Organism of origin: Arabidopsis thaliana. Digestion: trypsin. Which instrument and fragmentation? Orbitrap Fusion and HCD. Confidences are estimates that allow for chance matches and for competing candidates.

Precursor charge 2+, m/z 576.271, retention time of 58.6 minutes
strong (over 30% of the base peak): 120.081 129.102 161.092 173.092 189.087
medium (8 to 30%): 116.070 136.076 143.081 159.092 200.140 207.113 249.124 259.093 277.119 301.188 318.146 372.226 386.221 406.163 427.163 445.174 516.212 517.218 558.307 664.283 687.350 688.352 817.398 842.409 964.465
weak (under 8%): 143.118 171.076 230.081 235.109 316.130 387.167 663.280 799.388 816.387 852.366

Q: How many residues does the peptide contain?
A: Residues: 10.

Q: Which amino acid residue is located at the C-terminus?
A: G = glycine.

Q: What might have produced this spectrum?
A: TSFEEWAKPG
Confidence: 0.99

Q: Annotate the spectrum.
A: 173.09 (y2), 301.19 (y3), 372.23 (y4), 558.31 (y5), 687.35 (y6), 816.39 (y7), 189.09 (b2), 171.08 (b2-H2O), 318.15 (b3-H2O), 161.09 (a2), 200.14 (internal AK), 207.11 (internal SF-CO), 235.11 (internal SF), 249.12 (internal FE-CO), 259.09 (internal EE), 277.12 (internal FE), 316.13 (internal EW), 386.22 (internal WAK), 387.17 (internal EWA), 406.16 (internal FEE), 427.16 (internal EEW-H2O), 445.17 (internal EEW), 516.21 (internal EEWA), 120.08 (imm F), 159.09 (imm W)

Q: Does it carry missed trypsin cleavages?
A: There are none.